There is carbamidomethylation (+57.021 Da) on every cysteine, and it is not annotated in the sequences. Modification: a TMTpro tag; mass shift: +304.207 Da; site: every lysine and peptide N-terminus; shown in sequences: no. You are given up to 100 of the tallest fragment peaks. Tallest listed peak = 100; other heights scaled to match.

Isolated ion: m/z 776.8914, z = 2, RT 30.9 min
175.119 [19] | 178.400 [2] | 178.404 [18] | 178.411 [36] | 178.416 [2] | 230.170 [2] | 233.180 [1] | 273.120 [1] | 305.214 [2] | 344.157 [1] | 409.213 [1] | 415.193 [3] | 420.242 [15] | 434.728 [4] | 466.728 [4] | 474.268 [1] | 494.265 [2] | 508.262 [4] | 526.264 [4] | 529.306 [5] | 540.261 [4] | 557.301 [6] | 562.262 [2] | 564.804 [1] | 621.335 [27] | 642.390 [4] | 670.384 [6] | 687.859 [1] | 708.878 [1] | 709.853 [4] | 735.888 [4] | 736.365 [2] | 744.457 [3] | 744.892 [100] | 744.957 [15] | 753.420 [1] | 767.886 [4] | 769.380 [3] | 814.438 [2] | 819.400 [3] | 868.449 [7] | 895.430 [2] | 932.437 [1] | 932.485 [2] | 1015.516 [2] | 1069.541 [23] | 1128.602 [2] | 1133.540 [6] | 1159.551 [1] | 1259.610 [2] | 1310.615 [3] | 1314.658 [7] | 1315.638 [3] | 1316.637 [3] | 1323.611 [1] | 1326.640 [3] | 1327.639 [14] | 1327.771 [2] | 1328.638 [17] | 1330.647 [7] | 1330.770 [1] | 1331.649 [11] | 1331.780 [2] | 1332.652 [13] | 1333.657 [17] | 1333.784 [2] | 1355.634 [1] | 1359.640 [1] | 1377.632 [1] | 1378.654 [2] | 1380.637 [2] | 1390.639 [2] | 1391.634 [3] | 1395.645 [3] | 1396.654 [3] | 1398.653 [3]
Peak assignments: {"y1": 175.119, "y4": 474.268, "y5": 621.335, "y6": 736.365, "y9": 1133.540, "b1": 420.242, "b2": 557.301, "b3": 670.384, "b5++": 466.728, "b6++": 540.261, "b9": 1378.654, "y2-NH3": 273.120, "y3-NH3": 344.157, "y7-CH4SO": 819.400, "y8-CH4SO": 932.485, "y9-CH4SO": 1069.541, "b4-CH4SO": 753.420, "b5-CH4SO": 868.449, "b6-CH4SO": 1015.516, "b7-CH4SO": 1128.602, "b9-CH4SO": 1314.658, "a2": 529.306, "a3": 642.390, "precursor-CH4SO++": 744.892, "precursor-H2O++": 767.886, "cleaved tag": 305.214}
Hits:
  DHLM[Oxidation]DFLADR (high)
PTMs: oxidation on M4
Calculated monoisotopic mass: 1551.7676 Da
Mass error: +0.4 ppm
Bonds covered: 7 of 9
Protein: Complement component 1 Q subcomponent-binding protein, mitochondrial (C1QBP, Q07021)
Position in protein: 237-246
Protein's organism: Homo sapiens
Observed mass: 1551.768 Da

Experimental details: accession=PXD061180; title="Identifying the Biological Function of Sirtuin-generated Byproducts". The sample comes from Homo sapiens. Sample conditions: strain: HCT116; material: cell lysate; extract: soluble fraction after 48-58 °C heat gradient; multiplexed treatments: water control, O-acetyl-ADP-ribose, ADP-ribose, nicotinamide, NAD, AMP (1 mM each). Proteolysis was carried out with trypsin. Run on Orbitrap Fusion Lumos, fragmented with HCD.